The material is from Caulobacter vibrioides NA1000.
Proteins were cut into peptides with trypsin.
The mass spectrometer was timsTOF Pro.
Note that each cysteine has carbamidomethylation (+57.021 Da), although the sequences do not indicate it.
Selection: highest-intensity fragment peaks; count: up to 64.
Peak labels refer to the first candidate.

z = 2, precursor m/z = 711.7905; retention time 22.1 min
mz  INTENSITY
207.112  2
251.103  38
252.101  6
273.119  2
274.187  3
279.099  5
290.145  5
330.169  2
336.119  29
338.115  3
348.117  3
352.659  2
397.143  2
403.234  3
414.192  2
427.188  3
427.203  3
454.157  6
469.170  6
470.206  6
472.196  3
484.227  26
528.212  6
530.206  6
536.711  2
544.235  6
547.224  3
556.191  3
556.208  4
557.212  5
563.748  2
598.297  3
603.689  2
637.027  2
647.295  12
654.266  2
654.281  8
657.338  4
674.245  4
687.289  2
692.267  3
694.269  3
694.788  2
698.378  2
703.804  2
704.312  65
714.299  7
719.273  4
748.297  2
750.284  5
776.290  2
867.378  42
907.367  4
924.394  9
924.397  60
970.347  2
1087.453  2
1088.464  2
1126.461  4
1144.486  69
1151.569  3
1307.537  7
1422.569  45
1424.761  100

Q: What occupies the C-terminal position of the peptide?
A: Arginine, i.e. R.

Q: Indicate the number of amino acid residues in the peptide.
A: Residue count: 12.

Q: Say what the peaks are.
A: 290.15 (y2), 427.20 (y3), 484.23 (y4), 647.30 (y5), 704.31 (y6), 352.66 (y6 2+), 867.38 (y7), 924.40 (y8), 1087.45 (y9), 544.24 (y9 2+), 1144.49 (y10), 1307.54 (y11), 654.28 (y11 2+), 279.10 (b2), 336.12 (b3), 556.21 (b5), 719.27 (b6), 776.29 (b7), 273.12 (y2-NH3), 687.29 (y6-NH3), 907.37 (y8-NH3), 1126.46 (y10-H2O), 563.75 (y10-H2O 2+), 251.10 (a2), 528.21 (a5), 748.30 (a7), 1422.57 (precursor), 1088.46 (y9 isotope)

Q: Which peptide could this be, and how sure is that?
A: DYGYGYGYGHDR 99%

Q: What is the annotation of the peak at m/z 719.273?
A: mz=719.273; ion=b6; description=the first 6 residues (DYGYGY), charge 1+

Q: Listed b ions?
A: b2, b3, b5, b6 and b7.